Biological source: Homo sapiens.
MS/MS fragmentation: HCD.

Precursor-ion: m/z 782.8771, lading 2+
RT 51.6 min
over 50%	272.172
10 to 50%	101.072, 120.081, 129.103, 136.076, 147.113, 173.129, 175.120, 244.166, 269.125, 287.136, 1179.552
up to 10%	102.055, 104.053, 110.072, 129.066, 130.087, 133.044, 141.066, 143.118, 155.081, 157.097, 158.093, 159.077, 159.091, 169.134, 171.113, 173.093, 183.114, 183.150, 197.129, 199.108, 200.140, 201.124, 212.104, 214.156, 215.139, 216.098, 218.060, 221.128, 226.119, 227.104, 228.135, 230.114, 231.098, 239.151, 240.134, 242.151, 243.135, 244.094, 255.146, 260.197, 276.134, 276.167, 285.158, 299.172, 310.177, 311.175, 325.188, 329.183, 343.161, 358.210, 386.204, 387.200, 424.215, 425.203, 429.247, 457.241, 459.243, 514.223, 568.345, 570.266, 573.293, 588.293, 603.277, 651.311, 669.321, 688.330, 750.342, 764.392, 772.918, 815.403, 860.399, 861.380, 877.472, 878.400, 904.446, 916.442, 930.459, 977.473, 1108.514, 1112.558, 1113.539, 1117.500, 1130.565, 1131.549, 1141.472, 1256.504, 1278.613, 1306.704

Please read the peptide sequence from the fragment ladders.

With m/z 782.8771 and charge 2+, the precursor has a neutral mass of 1563.740 Da.

y-ion ladder, read starting at the C-terminus, from H2O plus a proton (19.018):
y1 175.120: +156.102 = R
y2 272.172: +97.052 = P
y3 387.200: +115.028 = D
y5 603.277: +216.077 = possibly D + T, or E + S (order not shown)
y6 750.342: +147.065 = F
y7 878.400: +128.058 = Q
y8 977.473: +99.073 = V
y9 1108.514: +131.041 = M
y10 1179.552: +71.038 = A
y11 1278.613: +99.061 = V
Whole peptide (MH+) minus the last y ion: 286.13 = residues not identified by this step

Series: b; read from: N-terminus; start: a proton (1.007):
b2 159.077: +158.070 = possibly A + S, or G + T (order not shown)
b3 287.136: +128.059 = Q
b4 386.204: +99.068 = V
b5 457.241: +71.037 = A
b? 815.403: +358.162 = residues not identified by this step

These steps get as far as [158.070]QVAMVQF[216.077]DPR, leaving the gaps open.

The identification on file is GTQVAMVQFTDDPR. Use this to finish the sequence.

The gap of 158.070 is GT, calculated 158.069.
The gap of 216.077 is TD, calculated 216.075.
The whole peptide comes to 1563.735 Da, against 1563.740 measured.

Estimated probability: 99%
Annotation: y2 at 272.172; Q immonium at 101.072; b3-18 at 269.125; y1 at 175.120; b3 at 287.136; y10 at 1179.552; F immonium at 120.081; y7 at 878.400; b2-18 at 141.066; y8 at 977.473; y9 at 1108.514; int. QV-28 at 200.140; int. QV at 228.135; y6 at 750.342; y2-17 at 255.146; int. VA-28 at 143.118; b4 at 386.204; y11 at 1278.613; y1-17 at 158.093; b5 at 457.241; y7-17 at 861.380; int. VA at 171.113; int. TQ-18 at 212.104; int. QF at 276.134; a4 at 358.210; y5 at 603.277; M immonium at 104.053; int. TQV-18 at 311.175; int. QVA at 299.172; int. TQV at 329.183; int. TQ at 230.114; b2 at 159.077; a5 at 429.247; y3 at 387.200; b6-18 at 570.266; b8 at 815.403; y7-18 at 860.399